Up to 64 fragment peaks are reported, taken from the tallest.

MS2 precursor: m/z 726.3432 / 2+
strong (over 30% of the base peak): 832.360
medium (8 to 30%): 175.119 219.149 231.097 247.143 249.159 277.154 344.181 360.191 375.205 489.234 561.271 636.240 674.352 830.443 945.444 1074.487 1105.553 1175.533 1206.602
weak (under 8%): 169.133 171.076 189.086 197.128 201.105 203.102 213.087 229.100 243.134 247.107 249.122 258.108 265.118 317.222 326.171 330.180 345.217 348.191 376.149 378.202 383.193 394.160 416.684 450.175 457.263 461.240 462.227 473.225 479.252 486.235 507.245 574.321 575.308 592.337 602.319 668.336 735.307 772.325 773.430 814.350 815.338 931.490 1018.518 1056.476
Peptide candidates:
#1 LYTELPVGEC[+57.0215]DR: 99%
Calculated monoisotopic mass: 1450.6762 Da
Bonds covered: 8 of 11
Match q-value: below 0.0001
Protein: Tyrosine--tRNA ligase (tyrS, Q5LQK5)
Precursor neutral mass: 1450.672 Da
Order not shown by the fragments: L1-Y2, G8-E9, C10-D11
Peak annotations:
int PV-CO: 169.133
y1: 175.119
int PV: 197.128
int TE-CO: 203.102
int TE-H2O: 213.087
int TE: 231.097
int EL: 243.134
int YT-H2O: 247.107
a2: 249.159
int YT: 265.118
b2: 277.154
int TEL-H2O: 326.171
int TEL: 344.181
b3-H2O: 360.191
int YTE-H2O: 376.149
b3: 378.202
int PVGE: 383.193
int YTE: 394.160
y7(2+): 416.684
y3: 450.175
y8(2+): 473.225
a4: 479.252
b4-H2O: 489.234
b4: 507.245
b5-H2O: 602.319
y5: 636.240
y6: 735.307
y7-H2O: 814.350
y7-NH3: 815.338
y7: 832.360
y8: 945.444
y9-H2O: 1056.476
y9: 1074.487
y10: 1175.533
Probably co-isolated: VFTSSTGVIGEPMK [z=2] - b2 247.143, b3 348.191, y3 375.205, y5 561.271, y6 674.352, y8 830.443, y9 931.490, y10 1018.518, y11 1105.553, y12 1206.602

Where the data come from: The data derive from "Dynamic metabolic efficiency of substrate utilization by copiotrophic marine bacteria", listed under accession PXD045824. Organisms in this study: Alteromonas macleodii and Ruegeria pomeroyi DSS-3. The sample: strain: DSS-3; material: cells; medium: acetate. Proteolysis: trypsin. The mass spectrometer used for acquisition was Orbitrap Fusion.